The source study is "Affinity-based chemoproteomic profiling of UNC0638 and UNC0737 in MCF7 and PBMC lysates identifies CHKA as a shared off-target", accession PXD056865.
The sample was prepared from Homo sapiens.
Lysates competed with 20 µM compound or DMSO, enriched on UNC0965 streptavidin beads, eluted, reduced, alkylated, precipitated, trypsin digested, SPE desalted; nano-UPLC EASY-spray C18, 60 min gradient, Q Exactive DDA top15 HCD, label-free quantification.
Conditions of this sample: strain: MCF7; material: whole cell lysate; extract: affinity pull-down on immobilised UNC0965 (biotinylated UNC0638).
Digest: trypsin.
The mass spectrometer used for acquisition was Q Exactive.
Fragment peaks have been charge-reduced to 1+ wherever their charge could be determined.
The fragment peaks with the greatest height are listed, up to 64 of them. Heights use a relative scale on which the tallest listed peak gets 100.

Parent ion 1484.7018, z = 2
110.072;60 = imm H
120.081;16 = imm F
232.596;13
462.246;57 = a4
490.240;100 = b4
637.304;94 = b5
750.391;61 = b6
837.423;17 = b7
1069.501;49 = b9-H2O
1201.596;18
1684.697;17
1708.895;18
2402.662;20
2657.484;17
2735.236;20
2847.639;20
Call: (pyro)-QQLHFISSYLPAFQNDFENLSTEEK
Probability correct: 0.60